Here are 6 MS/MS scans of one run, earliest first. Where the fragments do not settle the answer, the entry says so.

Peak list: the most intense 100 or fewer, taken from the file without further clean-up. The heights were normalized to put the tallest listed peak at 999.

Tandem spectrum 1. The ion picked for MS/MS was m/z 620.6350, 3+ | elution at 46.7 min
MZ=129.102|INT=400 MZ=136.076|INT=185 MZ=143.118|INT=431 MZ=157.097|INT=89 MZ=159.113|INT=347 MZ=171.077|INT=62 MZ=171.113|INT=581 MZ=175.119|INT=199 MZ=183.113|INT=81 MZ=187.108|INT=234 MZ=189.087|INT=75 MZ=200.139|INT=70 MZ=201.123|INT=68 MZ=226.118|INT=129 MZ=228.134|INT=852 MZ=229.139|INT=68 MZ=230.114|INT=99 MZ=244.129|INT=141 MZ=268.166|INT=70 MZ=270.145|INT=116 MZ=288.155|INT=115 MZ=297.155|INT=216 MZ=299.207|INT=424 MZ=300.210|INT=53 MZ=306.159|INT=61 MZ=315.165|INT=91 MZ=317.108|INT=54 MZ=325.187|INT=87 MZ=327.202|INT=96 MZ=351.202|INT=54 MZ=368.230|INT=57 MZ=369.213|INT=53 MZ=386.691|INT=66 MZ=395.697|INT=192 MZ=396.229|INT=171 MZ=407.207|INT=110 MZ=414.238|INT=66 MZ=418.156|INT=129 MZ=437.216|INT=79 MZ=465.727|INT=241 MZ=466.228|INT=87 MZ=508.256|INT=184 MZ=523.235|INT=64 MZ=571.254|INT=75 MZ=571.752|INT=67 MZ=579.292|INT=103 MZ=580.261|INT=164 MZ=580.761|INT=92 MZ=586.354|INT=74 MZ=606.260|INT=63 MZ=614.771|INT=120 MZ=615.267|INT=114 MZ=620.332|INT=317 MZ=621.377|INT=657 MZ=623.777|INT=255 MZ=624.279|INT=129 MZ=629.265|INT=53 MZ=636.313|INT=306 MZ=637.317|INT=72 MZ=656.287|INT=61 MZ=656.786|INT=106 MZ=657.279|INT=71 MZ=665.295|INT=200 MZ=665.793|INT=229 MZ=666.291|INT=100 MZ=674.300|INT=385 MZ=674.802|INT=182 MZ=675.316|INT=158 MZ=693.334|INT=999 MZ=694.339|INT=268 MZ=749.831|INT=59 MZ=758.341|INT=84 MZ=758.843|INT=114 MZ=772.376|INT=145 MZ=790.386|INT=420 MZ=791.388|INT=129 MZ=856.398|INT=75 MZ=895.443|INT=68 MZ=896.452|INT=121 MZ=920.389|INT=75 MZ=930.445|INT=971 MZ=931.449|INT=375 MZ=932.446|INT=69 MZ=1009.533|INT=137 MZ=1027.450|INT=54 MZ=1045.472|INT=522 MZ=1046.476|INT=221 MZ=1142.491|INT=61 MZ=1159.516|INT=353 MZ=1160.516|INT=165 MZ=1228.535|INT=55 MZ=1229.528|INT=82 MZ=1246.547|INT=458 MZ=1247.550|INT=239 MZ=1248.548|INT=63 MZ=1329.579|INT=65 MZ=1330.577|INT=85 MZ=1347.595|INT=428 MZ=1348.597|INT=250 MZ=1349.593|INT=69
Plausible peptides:
1. VAGVSVTSNDGT[Dehydrated]PGGATTMR, 90%
From protein: Outer membrane protein (PBR_0332, D8DXY3)
Marked peaks: {"175.119": "y1", "306.159": "y2", "407.207": "y3", "508.256": "y4", "579.292": "y5", "636.313": "y6", "693.334": "y7", "790.386": "y8", "395.697": "y8(2+)", "437.216": "y9(2+)", "465.727": "y10(2+)", "1045.472": "y11", "523.235": "y11(2+)", "1159.516": "y12", "580.261": "y12(2+)", "1246.547": "y13", "623.777": "y13(2+)", "1347.595": "y14", "674.300": "y14(2+)", "171.113": "b2", "228.134": "b3", "327.202": "b4", "414.238": "b5", "930.445": "b10", "772.376": "y8-H2O", "386.691": "y8-H2O(2+)", "856.398": "y9-NH3", "1142.491": "y12-NH3", "571.254": "y12-H2O(2+)", "1228.535": "y13-H2O", "1229.528": "y13-NH3", "614.771": "y13-H2O(2+)", "1329.579": "y14-H2O", "1330.577": "y14-NH3", "665.295": "y14-H2O(2+)", "665.793": "y14-NH3(2+)", "758.341": "y16-H2O(2+)", "758.843": "y16-NH3(2+)", "143.118": "a2", "200.139": "a3", "299.207": "a4", "129.102": "int GV-CO", "157.097": "int GV", "159.113": "int VS-CO", "171.077": "int TS-H2O", "183.113": "int VT-H2O", "187.108": "int VS", "189.087": "int TS", "201.123": "int VT", "226.118": "int GVS-H2O", "230.114": "int GAT", "244.129": "int GVS", "270.145": "int SVT-H2O", "288.155": "int SVT", "315.165": "int AGVS", "317.108": "int SND", "418.156": "int TSND", "229.139": "b3+i", "300.210": "a4+i", "466.228": "y10(2+)+i", "571.752": "y12-H2O(2+)+i", "580.761": "y12(2+)+i", "624.279": "y13(2+)+i", "637.317": "y6+i", "666.291": "y14-NH3(2+)+i", "674.802": "y14(2+)+i", "694.339": "y7+i", "791.388": "y8+i", "931.449": "b10+i", "932.446": "b10+2i", "1046.476": "y11+i", "1160.516": "y12+i", "1247.550": "y13+i", "1248.548": "y13+2i", "1348.597": "y14+i", "1349.593": "y14+2i"}

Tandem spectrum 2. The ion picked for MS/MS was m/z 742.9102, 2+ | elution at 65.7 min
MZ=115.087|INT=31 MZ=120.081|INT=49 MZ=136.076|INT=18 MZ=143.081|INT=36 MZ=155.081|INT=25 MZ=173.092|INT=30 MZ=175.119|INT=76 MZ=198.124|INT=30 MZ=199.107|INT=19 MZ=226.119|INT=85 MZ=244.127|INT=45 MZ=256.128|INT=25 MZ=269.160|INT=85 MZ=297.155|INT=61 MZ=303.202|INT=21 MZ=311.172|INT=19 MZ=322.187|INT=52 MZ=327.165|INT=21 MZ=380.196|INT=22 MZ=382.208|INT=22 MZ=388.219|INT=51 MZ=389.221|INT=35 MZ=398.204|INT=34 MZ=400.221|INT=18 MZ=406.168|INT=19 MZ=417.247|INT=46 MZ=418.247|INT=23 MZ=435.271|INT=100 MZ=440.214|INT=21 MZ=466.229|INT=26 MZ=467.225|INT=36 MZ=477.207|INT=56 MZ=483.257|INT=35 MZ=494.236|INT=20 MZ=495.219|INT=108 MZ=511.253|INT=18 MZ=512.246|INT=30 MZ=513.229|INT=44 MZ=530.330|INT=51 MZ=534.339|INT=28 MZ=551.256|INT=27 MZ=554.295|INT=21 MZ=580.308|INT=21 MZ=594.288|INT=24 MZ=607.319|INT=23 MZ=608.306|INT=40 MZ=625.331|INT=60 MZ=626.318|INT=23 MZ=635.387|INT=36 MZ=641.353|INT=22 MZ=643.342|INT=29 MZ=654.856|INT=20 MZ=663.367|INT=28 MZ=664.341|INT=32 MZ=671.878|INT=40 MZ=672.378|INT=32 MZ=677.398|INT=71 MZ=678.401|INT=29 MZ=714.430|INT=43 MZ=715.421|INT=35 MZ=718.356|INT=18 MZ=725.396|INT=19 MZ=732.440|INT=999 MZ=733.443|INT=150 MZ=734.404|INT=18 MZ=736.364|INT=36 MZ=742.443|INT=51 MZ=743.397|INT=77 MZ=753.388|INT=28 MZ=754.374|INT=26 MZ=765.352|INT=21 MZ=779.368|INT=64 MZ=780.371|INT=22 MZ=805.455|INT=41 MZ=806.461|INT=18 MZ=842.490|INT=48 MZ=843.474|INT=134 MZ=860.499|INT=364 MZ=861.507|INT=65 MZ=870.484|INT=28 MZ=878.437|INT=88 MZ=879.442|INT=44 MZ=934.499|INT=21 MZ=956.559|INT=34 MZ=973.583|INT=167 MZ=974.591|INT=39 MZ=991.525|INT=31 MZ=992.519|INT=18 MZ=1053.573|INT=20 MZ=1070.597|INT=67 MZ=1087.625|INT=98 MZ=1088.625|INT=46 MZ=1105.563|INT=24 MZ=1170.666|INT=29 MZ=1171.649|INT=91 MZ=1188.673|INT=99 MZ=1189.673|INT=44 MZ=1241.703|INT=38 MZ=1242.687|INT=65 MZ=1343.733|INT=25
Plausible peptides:
1. AAT[Dehydrated]ATNLQPTVLFR, 60%
Marked peaks: {"175.119": "y1", "322.187": "y2", "435.271": "y3", "534.339": "y4", "635.387": "y5", "732.440": "y6", "860.499": "y7", "973.583": "y8", "1087.625": "y9", "1188.673": "y10", "671.878": "y12(2+)", "143.081": "b2", "226.119": "b3", "297.155": "b4", "398.204": "b5", "512.246": "b6", "625.331": "b7", "753.388": "b8", "714.430": "y6-H2O", "842.490": "y7-H2O", "843.474": "y7-NH3", "956.559": "y8-NH3", "1070.597": "y9-NH3", "1170.666": "y10-H2O", "1171.649": "y10-NH3", "1241.703": "y11-H2O", "1242.687": "y11-NH3", "663.367": "y12-NH3(2+)", "380.196": "b5-H2O", "494.236": "b6-H2O", "495.219": "b6-NH3", "607.319": "b7-H2O", "608.306": "b7-NH3", "736.364": "b8-NH3", "115.087": "a2", "198.124": "a3", "269.160": "a4", "725.396": "a8", "734.404": "p-NH3(2+)", "155.081": "int AT[Dehydrated]", "173.092": "int AT", "199.107": "int PT", "256.128": "int T[Dehydrated]AT", "327.165": "int QPT", "400.221": "int ATNL", "120.081": "immonium F", "672.378": "y12(2+)+i", "733.443": "y6+i", "861.507": "y7+i", "974.591": "y8+i", "1088.625": "y9+i", "1189.673": "y10+i"}

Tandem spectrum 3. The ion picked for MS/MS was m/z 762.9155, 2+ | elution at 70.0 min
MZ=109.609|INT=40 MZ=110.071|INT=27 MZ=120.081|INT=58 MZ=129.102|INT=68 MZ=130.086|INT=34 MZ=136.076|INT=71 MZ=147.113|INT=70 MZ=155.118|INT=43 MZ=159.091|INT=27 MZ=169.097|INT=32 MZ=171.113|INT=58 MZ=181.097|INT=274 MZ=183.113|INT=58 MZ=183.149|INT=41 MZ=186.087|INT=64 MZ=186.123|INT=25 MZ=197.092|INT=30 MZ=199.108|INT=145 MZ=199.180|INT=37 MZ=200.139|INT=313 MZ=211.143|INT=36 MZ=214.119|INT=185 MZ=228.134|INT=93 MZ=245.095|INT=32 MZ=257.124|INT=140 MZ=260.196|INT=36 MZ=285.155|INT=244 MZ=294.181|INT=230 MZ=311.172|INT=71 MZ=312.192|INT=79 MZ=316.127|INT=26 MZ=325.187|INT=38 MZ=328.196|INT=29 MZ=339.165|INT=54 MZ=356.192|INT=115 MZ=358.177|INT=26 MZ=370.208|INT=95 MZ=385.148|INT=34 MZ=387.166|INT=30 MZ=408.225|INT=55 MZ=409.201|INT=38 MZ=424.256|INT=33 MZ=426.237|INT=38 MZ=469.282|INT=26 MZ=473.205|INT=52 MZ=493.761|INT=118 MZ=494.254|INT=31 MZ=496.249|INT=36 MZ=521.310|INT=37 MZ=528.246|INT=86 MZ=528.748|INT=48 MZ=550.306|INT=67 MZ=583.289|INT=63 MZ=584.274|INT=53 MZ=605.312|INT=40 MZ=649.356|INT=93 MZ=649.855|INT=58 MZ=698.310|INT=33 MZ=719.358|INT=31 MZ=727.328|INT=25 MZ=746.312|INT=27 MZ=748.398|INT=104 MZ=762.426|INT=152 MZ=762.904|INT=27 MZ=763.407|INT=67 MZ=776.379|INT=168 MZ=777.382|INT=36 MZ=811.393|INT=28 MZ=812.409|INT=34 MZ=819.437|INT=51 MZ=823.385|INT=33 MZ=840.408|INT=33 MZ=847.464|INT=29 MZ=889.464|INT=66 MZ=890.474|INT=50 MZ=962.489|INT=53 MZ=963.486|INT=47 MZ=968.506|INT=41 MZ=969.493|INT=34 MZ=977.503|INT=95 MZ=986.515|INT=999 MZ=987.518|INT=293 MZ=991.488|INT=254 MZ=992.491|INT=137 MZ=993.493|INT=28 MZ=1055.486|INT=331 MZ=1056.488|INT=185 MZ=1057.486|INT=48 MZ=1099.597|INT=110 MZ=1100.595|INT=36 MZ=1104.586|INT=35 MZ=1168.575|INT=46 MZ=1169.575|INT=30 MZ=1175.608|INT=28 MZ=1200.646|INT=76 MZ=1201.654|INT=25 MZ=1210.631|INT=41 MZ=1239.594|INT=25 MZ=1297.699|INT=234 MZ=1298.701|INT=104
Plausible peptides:
1. NLPTLPIGNSDE[Methyl]LK, 75%
2. NLPTLPIGNSD[Methyl]ELK, 10%
The fragments leave the site open.
From protein: Probable periplasmic serine endoprotease DegP-like (htrA, D8DWJ3)
Marked peaks, assuming the first: {"147.113": "y1", "260.196": "y2", "605.312": "y5", "719.358": "y6", "776.379": "y7", "889.464": "y8", "986.515": "y9", "493.761": "y9(2+)", "1099.597": "y10", "550.306": "y10(2+)", "1200.646": "y11", "1297.699": "y12", "649.356": "y12(2+)", "228.134": "b2", "325.187": "b3", "426.237": "b4", "129.102": "y1-H2O", "130.086": "y1-NH3", "968.506": "y9-H2O", "969.493": "y9-NH3", "408.225": "b4-H2O", "521.310": "b5-H2O", "200.139": "a2", "285.155": "int IGN", "294.181": "int LPT-H2O", "312.192": "int LPT", "649.855": "y12(2+)+i", "777.382": "y7+i", "890.474": "y8+i", "987.518": "y9+i", "1100.595": "y10+i", "1201.654": "y11+i", "1298.701": "y12+i"}

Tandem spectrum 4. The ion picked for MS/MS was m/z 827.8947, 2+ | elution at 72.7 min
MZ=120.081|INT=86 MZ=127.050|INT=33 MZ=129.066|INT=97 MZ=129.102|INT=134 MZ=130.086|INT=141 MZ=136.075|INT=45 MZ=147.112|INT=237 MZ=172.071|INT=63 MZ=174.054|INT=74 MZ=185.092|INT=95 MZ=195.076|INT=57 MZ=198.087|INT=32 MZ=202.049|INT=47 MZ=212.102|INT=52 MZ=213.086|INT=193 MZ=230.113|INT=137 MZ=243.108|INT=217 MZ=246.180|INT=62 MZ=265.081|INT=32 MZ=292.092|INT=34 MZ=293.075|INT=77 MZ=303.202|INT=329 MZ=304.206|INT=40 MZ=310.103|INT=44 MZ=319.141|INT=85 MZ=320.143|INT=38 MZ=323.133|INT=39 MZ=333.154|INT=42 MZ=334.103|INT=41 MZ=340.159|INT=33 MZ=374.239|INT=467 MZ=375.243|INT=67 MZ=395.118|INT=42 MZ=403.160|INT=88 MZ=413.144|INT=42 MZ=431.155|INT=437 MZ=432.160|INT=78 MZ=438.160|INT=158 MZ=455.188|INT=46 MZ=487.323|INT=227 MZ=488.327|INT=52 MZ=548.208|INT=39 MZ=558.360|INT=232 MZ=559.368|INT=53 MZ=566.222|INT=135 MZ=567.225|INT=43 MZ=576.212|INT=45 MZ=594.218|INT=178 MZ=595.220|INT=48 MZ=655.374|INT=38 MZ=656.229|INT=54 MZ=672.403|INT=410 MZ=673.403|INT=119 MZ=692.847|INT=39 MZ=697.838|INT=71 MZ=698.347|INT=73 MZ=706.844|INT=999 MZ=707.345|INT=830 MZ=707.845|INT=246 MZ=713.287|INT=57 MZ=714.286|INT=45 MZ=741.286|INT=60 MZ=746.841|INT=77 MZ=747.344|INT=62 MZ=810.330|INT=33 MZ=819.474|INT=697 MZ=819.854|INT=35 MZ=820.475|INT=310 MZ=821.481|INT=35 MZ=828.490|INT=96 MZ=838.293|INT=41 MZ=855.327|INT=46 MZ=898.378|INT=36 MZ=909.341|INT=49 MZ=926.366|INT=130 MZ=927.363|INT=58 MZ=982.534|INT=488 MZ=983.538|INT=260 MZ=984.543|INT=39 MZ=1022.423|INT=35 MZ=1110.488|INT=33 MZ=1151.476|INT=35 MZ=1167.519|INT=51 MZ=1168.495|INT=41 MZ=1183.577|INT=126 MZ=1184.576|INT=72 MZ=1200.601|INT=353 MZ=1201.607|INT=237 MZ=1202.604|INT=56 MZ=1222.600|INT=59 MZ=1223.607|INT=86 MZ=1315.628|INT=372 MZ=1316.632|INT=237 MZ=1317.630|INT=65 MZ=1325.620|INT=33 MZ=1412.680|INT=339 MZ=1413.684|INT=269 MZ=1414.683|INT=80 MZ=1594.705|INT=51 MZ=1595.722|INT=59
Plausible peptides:
1. AGNPDW[Dioxidation]YFNALAGVK, 90%
From protein: Major outer membrane protein OmpA (PBR_1963, D8DWD3)
Marked peaks: {"147.112": "y1", "246.180": "y2", "303.202": "y3", "374.239": "y4", "487.323": "y5", "558.360": "y6", "672.403": "y7", "819.474": "y8", "982.534": "y9", "1200.601": "y10", "1315.628": "y11", "1412.680": "y12", "706.844": "y12(2+)", "129.066": "b2", "243.108": "b3", "340.159": "b4", "455.188": "b5", "129.102": "y1-H2O", "130.086": "y1-NH3", "655.374": "y7-NH3", "1183.577": "y10-NH3", "697.838": "y12-H2O(2+)", "323.133": "b4-NH3", "438.160": "b5-NH3", "656.229": "b6-NH3", "172.071": "int GN", "185.092": "int PD-CO", "212.102": "int NP", "213.086": "int PD", "333.154": "int FNA", "334.103": "int DW[Dioxidation]", "431.155": "int PDW[Dioxidation]", "594.218": "int PDW[Dioxidation]Y", "741.286": "int PDW[Dioxidation]YF", "855.327": "int PDW[Dioxidation]YFN", "120.081": "immonium F", "136.075": "immonium Y", "304.206": "y3+i", "375.243": "y4+i", "432.160": "int PDW[Dioxidation]+i", "488.327": "y5+i", "559.368": "y6+i", "595.220": "int PDW[Dioxidation]Y+i", "673.403": "y7+i", "707.345": "y12(2+)+i", "707.845": "y12(2+)+2i", "820.475": "y8+i", "821.481": "y8+2i", "983.538": "y9+i", "984.543": "y9+2i", "1184.576": "y10-NH3+i", "1201.607": "y10+i", "1202.604": "y10+2i", "1316.632": "y11+i", "1317.630": "y11+2i", "1413.684": "y12+i", "1414.683": "y12+2i"}

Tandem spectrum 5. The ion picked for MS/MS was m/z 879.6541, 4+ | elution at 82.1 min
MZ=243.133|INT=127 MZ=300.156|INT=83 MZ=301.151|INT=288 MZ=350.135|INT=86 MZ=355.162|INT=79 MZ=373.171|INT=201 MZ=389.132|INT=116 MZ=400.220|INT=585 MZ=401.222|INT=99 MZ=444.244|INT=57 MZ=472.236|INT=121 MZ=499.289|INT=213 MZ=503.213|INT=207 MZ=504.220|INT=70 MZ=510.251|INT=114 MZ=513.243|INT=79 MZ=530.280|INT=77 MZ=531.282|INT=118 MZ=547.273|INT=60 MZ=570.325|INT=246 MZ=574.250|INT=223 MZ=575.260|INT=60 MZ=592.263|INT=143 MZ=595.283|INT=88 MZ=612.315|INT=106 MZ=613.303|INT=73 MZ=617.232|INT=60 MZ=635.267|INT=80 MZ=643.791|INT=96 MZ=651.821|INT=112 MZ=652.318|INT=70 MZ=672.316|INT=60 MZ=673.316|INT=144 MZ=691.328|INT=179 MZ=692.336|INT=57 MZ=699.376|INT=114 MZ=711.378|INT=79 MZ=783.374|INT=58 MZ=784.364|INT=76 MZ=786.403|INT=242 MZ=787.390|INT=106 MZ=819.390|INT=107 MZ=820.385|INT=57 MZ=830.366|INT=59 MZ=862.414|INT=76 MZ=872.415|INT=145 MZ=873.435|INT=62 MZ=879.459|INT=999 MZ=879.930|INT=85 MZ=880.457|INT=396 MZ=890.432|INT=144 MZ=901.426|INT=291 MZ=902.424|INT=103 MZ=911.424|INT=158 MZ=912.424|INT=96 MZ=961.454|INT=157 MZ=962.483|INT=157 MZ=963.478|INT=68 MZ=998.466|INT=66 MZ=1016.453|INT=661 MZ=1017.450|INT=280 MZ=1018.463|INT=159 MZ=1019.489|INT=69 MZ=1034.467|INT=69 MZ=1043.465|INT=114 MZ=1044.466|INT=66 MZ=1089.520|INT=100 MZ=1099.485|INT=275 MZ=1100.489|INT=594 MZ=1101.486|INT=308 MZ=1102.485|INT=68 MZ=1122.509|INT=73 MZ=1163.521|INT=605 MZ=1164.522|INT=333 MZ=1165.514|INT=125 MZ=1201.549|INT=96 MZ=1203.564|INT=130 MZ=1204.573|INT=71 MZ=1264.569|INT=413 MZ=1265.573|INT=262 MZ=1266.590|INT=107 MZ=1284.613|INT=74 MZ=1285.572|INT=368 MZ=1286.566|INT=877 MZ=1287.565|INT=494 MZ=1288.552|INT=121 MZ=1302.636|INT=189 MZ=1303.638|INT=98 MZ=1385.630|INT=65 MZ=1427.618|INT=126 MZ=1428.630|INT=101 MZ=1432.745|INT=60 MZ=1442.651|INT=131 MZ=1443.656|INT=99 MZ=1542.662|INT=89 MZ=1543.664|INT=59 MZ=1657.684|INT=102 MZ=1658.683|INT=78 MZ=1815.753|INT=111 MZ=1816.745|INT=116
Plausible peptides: unidentified

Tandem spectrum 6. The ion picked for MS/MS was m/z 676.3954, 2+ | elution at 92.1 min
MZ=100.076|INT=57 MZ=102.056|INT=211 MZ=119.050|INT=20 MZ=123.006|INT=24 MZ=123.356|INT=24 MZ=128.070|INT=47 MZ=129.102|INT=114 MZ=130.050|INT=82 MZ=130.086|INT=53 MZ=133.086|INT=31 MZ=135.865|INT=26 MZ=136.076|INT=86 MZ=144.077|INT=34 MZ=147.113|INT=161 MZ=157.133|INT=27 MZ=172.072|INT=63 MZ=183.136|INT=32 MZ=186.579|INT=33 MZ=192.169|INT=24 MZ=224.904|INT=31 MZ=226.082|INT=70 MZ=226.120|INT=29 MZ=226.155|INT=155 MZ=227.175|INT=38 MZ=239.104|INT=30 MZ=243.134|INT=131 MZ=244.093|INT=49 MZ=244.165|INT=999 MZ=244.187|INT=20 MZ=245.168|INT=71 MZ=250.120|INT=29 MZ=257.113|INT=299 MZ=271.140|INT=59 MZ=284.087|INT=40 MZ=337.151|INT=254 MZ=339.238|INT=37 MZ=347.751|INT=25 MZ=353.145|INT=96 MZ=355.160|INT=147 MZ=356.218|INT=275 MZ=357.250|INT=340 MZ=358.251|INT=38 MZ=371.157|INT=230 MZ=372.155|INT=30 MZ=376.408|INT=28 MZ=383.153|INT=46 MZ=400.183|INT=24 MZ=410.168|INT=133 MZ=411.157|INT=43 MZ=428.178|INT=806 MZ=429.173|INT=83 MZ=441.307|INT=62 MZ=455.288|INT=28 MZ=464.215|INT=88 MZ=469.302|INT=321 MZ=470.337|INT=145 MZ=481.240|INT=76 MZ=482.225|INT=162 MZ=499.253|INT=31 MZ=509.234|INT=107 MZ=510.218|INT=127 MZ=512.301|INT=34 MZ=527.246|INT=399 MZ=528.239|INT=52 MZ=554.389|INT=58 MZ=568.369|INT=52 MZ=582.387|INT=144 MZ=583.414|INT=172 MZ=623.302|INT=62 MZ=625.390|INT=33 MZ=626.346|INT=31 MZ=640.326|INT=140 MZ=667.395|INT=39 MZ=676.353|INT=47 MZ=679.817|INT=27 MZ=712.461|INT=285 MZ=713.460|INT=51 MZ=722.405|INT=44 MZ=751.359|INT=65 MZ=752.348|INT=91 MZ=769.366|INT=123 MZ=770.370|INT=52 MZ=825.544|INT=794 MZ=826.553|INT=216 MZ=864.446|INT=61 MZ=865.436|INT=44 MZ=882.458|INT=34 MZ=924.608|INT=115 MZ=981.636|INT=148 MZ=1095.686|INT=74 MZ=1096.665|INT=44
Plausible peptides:
1. [Formyl]-VENGVLEILLPK, 80%
Marked peaks: {"147.113": "y1", "244.165": "y2", "357.250": "y3", "470.337": "y4", "583.414": "y5", "712.461": "y6", "825.544": "y7", "924.608": "y8", "981.636": "y9", "1095.686": "y10", "128.070": "b1", "257.113": "b2", "371.157": "b3", "428.178": "b4", "527.246": "b5", "640.326": "b6", "769.366": "b7", "882.458": "b8", "129.102": "y1-H2O", "130.086": "y1-NH3", "226.155": "y2-H2O", "339.238": "y3-H2O", "239.104": "b2-H2O", "353.145": "b3-H2O", "410.168": "b4-H2O", "509.234": "b5-H2O", "510.218": "b5-NH3", "623.302": "b6-NH3", "751.359": "b7-H2O", "752.348": "b7-NH3", "864.446": "b8-H2O", "865.436": "b8-NH3", "100.076": "a1", "400.183": "a4", "499.253": "a5", "667.395": "p-H2O(2+)", "144.077": "int NG-CO", "172.072": "int NG", "226.082": "int EN-H2O", "227.175": "int IL", "243.134": "int LE", "244.093": "int EN", "271.140": "int NGV", "356.218": "int LEI", "455.288": "int VLEI", "469.302": "int LEIL", "102.056": "immonium E", "245.168": "y2+i", "358.251": "y3+i", "713.460": "y6+i", "770.370": "b7+i", "826.553": "y7+i"}

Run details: Species sampled: Segatella baroniae B14. The sample was digested using trypsin. Instrument and fragmentation method: Q Exactive HF, HCD.